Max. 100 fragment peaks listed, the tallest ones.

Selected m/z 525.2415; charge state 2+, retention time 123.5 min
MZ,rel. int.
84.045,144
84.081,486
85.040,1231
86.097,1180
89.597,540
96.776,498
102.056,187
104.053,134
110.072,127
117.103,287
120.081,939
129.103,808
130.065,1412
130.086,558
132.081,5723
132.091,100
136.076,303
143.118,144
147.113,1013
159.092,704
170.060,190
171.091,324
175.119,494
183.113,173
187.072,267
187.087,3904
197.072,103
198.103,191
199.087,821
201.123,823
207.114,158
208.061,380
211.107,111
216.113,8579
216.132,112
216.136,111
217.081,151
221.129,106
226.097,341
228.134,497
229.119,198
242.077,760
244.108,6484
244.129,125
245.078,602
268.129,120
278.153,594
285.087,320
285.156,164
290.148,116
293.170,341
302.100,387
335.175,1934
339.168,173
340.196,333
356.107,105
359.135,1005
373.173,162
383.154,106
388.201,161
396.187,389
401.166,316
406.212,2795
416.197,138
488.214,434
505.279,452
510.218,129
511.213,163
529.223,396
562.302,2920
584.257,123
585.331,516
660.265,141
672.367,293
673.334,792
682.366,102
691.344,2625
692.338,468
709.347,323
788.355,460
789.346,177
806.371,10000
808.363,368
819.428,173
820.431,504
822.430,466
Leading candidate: GWDEGVAGMK (confident, 99%)
Mods: none
Formula: C45H68N12O15S
Calculated monoisotopic mass: 1048.4648 Da
Precursor mass error: +3.5 ppm
Matched intensity: 62%
Cleavages seen: 8 of 9
Precursor neutral mass: 1048.468 Da
Stretches of unproven order: G1-W2
Matched peaks: 84.045: imm(E-H2O), 84.081: imm(K-NH3), 102.056: imm(E), 104.053: imm(M), 129.103: y1-H2O, 130.086: y1-NH3, 147.113: y1, 159.092: imm(W), 187.072: EG internal, 216.113: a2, 217.081: DE-CO internal, 226.097: b2-H2O, 228.134: GVA internal, 244.108: b2, 245.078: DE internal, 278.153: y2, 285.156: GVAG internal, 302.100: DEG internal, 335.175: y3, 359.135: b3, 388.201: y4-H2O, 401.166: DEGV internal, 406.212: y4, 488.214: y9-NH3^2+, 505.279: y5, 562.302: y6, 673.334: y7-H2O, 691.344: y7, 788.355: y8-H2O, 789.346: y8-NH3, 806.371: y8

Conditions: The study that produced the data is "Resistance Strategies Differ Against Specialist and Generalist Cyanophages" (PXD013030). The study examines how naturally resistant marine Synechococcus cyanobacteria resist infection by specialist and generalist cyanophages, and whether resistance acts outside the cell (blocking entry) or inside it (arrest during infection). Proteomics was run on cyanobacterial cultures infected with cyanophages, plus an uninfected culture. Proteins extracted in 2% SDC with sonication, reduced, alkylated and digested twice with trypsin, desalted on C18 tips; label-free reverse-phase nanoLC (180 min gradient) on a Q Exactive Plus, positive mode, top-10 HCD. Recorded for this sample: organism: Synechococcus; treatment: cyanophage infection. The protease here was trypsin. Fragmentation type: HCD.